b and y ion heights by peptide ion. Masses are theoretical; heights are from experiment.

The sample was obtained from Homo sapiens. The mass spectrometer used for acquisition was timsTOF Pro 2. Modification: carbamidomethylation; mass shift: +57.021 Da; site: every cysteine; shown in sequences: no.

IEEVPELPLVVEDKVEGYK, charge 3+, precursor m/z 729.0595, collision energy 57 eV
<peaks>
- 243.134, 478 "b2"
- 367.198, 415 "y3"
- 372.177, 899 "b3"
- 471.245, 314 "b4"
- 496.240, 559 "y4"
- 533.774, 57 "y9²⁺"
- 568.298, 396 "b5"
- 595.309, 396 "y5"
- 688.377, 785 "y12²⁺"
- 723.404, 264 "y6"
- 744.919, 528 "y13²⁺"
- 809.440, 597 "y14²⁺"
- 838.430, 364 "y7"
- 857.967, 710 "y15²⁺"
- 907.501, 207 "y16²⁺"
- 967.473, 999 "y8"
- 1020.561, 308 "b9"
- 1036.544, 452 "y18²⁺"
- 1066.542, 138 "y9"
- 1165.610, 119 "y10"
- 1278.694, 478 "y11"
- 1375.747, 722 "y12"
- 1488.831, 276 "y13"
- 1714.926, 176 "y15"
</peaks>

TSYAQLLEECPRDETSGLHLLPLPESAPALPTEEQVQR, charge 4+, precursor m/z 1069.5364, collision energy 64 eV
<peaks>
- 493.749, 999 "y8²⁺"
- 551.246, 266 "b5"
- 659.347, 799 "y5"
- 788.390, 511 "y6"
- 889.437, 477 "y7"
- 986.490, 666 "y8"
- 1267.664, 522 "y11"
- 1312.655, 655 "b23²⁺"
</peaks>

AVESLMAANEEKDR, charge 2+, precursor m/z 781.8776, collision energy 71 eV
<peaks>
- 171.113, 372 "b2"
- 290.146, 265 "y2"
- 300.155, 285 "b3"
- 387.187, 258 "b4"
- 418.241, 606 "y3"
- 500.271, 233 "b5"
- 547.283, 223 "y4"
- 676.326, 209 "y5"
- 702.349, 205 "b7"
- 790.369, 178 "y6"
- 861.406, 425 "y7"
- 932.443, 999 "y8"
- 1063.484, 421 "y9"
- 1176.568, 77 "y10"
- 1263.600, 261 "y11"
- 1392.642, 247 "y12"
</peaks>

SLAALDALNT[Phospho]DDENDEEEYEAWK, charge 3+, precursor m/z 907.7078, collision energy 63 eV
<peaks>
- 201.123, 527 "b2"
- 272.160, 615 "b3"
- 333.192, 355 "y2"
- 343.198, 677 "b4"
- 404.229, 999 "y3"
- 413.193, 318 "y6²⁺"
- 456.282, 556 "b5"
- 533.272, 568 "y4"
- 571.309, 259 "b6"
- 642.346, 832 "b7"
- 656.770, 372 "y10²⁺"
- 696.335, 828 "y5"
- 721.291, 150 "y11²⁺"
- 755.430, 422 "b8"
- 825.378, 318 "y6"
- 836.318, 184 "y13²⁺"
- 869.473, 184 "b9"
- 926.825, 192 "y14²⁺"
- 954.420, 874 "y7"
- 983.847, 201 "y15²⁺"
- 1040.389, 255 "y16²⁺"
- 1050.487, 163 "b10"
- 1083.463, 309 "y8"
- 1133.421, 171 "y18²⁺"
- 1165.514, 184 "b11"
- 1198.490, 105 "y9"
- 1261.000, 259 "y21²⁺"
- 1280.541, 213 "b12"
- 1312.533, 635 "y10"
- 1409.583, 38 "b13"
- 1441.575, 184 "y11"
- 1556.602, 209 "y12"
- 1638.653, 159 "b15"
- 1671.629, 96 "y13"
- 1852.643, 100 "y14"
- 1896.738, 171 "b17"
</peaks>